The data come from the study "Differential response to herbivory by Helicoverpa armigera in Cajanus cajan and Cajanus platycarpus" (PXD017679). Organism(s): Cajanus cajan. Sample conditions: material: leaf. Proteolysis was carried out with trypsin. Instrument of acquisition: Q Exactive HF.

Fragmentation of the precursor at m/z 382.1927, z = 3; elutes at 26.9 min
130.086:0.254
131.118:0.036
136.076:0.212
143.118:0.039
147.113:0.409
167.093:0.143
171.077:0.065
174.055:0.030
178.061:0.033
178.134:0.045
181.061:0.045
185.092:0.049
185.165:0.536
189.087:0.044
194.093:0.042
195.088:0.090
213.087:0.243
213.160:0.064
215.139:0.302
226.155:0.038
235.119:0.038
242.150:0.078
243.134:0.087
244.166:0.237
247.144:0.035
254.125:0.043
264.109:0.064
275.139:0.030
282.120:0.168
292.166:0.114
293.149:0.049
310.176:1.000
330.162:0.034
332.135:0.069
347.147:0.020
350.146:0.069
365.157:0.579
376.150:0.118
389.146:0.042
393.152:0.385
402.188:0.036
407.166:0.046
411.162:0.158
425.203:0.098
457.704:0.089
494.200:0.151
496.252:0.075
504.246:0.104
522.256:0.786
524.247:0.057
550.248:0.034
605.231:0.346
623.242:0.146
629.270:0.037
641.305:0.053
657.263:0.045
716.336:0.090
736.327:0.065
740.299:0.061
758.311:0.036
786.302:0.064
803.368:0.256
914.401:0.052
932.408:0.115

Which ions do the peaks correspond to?
y1 +K 147.11 | y2 +Y 310.18 | y3 +D 425.20 | y4 +P 522.26 | y5 2+ +H 330.16 | y6 +G 716.34 | y7 +S 803.37 | y7 2+ 402.19 | y8 +E 932.41 | b2 +VL 213.16 | y1-NH3 130.09 | y2-H2O 292.17 | y2-NH3 293.15 | y4-H2O 504.25 | y5-H2O 641.31 | y8-H2O 914.40 | y8-H2O 2+ 457.70 | a2 185.17 | internal GH-CO 167.09 | internal PD-CO 185.09 | internal GH 195.09 | internal PD 213.09 | internal LE-CO 215.14 | internal HP 235.12 | internal LE 243.13 | internal SGH-H2O 264.11 | internal SGH 282.12 | internal HPD 350.15 | internal PDY 376.15 | internal GHPD 407.17 | internal ESGH 411.16 | Y immonium 136.08

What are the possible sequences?
  VLESGHPDYK: almost certain, 99%

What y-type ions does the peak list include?
y1, y2, y3, y4, y5, y6, y7 and y8.

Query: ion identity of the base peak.
The identity of the m/z 310.176 peak is y2: the last 2 residues (YK), charge 1+.

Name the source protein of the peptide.
NADP-dependent oxidoreductase P2 (KK1_044241, A0A151QWL9), residues 85 to 94; it is shared, with other genes numbering 1.